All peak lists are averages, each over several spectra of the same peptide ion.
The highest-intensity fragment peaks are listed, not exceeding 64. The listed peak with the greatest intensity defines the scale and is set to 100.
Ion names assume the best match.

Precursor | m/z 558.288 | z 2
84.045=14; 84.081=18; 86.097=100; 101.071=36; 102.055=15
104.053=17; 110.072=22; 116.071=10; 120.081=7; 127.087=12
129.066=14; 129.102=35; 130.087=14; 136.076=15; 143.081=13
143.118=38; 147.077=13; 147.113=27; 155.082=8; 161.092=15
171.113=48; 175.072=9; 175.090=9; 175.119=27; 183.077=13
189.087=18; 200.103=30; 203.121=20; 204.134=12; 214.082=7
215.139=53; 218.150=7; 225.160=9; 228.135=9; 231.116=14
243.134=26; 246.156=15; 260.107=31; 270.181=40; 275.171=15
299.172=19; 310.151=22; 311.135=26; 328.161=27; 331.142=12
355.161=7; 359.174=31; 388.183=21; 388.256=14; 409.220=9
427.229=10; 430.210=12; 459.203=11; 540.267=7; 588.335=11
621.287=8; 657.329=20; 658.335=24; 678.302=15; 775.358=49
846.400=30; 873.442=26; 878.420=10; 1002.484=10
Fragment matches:
147.113	y1
621.287	y7
678.302	y8
775.358	y9
388.183	y9 2+
846.400	y10
171.113	b2
270.181	b3
129.102	y1-H2O
130.087	y1-NH3
331.142	y8-NH3 2+
143.118	a2
84.081	imm K-NH3
86.097	imm L/I
Assignment: GIVAPGSGGSADK, probability 0.99
Modifications: none
Monoisotopic mass: 1114.5619 Da
Explained intensity: 35%
Cleavages seen: 6 of 12
Source protein: DNA topoisomerase 3 (topB, P14294)
Position in protein: 616-628

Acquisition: Sample from Escherichia coli. Precursors were fragmented using HCD.